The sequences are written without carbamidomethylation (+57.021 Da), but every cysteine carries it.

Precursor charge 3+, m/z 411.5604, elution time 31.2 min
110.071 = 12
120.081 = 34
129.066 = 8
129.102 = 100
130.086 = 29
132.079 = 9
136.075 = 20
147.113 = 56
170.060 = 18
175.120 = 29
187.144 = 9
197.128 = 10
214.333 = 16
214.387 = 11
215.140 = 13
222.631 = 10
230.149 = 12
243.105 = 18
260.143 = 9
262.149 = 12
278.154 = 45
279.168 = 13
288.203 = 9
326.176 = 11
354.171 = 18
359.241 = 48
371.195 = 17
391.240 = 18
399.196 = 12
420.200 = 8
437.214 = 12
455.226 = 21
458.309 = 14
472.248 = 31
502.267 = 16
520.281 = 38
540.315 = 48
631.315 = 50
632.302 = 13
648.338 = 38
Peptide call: TKNQLQEIMK
Chance of being right: 99%
PTMs: none; Formula: C52H93N15O17S; Cleavages seen: 7 of 9; Order not fixed by the main ion series: T1-K2, N3-Q4
Peak annotations:
147.113,y1
278.154,y2
391.240,y3
520.281,y4
648.338,y5
502.267,y8^2+
230.149,b2
472.248,b4
129.102,y1-H2O
130.086,y1-NH3
260.143,y2-H2O
631.315,y5-NH3
455.226,b4-NH3
371.195,LQE internal

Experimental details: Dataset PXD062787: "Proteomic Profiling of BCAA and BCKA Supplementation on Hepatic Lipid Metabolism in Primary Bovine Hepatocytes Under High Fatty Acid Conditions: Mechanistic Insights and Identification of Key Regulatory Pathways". The sample under study is from Bos taurus. The sample: material: primary hepatocytes; treatment: BCAA supplementation (33% extra valine, leucine, isoleucine); medium: serum-free medium mimicking early postpartum plasma with 1 mM fatty acids; time: 72 h. The proteins underwent trypsin digestion. Analysis was carried out on Q Exactive.